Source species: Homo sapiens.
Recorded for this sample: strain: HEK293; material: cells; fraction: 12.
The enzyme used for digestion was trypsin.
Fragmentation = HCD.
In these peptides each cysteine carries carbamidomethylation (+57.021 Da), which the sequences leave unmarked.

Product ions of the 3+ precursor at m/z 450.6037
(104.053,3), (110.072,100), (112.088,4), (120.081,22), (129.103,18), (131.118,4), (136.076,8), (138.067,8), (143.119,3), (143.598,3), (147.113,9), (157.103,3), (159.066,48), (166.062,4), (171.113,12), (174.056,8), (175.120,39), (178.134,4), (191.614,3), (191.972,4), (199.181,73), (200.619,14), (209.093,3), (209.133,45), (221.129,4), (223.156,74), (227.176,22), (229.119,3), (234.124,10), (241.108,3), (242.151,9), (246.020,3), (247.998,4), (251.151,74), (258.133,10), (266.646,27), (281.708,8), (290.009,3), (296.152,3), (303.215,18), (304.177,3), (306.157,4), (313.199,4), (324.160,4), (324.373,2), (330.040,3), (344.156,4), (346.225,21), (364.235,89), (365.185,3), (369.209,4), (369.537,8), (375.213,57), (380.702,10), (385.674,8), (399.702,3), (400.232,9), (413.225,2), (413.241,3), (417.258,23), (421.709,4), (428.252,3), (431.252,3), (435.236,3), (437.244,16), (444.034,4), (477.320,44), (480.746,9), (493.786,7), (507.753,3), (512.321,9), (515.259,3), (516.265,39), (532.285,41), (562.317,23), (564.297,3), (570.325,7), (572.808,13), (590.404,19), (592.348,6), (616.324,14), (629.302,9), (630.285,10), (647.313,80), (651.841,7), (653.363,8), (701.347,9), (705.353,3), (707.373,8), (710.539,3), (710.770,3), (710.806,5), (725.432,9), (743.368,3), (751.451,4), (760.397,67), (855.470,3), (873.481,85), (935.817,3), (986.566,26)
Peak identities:
y1 +R: 175.120
y2 +K: 303.215
y3 +N: 417.258
y3++: 209.133
y4 +D: 532.285
y4++: 266.646
y5 +D: 647.313
y5++: 324.160
y6 +I: 760.397
y6++: 380.702
y7 +I: 873.481
y7++: 437.244
y8 +I: 986.566
y8++: 493.786
y9++ +H: 562.317
y9+++: 375.213
b2 +LL: 227.176
b3 +H: 364.235
b4 +I: 477.320
b5 +I: 590.404
y2-NH3++: 143.598
y3-NH3: 400.232
y3-NH3++: 200.619
y4-NH3: 515.259
y4-NH3++: 258.133
y5-H2O: 629.302
y5-NH3: 630.285
y6-NH3: 743.368
y7-H2O: 855.470
b3-H2O: 346.225
a2: 199.181
int(LH-CO): 223.156
int(ID): 229.119
int(LH): 251.151
imm. H: 110.072
imm. R-NH3: 112.088
Best match: LLHIIIDDNKR, near certain, 99%
Mods: none
Chemical formula: C60H104N18O17
Precursor error: +4.9 ppm
Share of listed intensity explained: 72%
Cleavages seen: 9 of 10
Source protein: Condensin complex subunit 3 (NCAPG, Q9BPX3)
Protein positions: 448-458
Species: Homo sapiens
Measured neutral mass: 1348.789 Da
Residues whose order the peaks leave open: none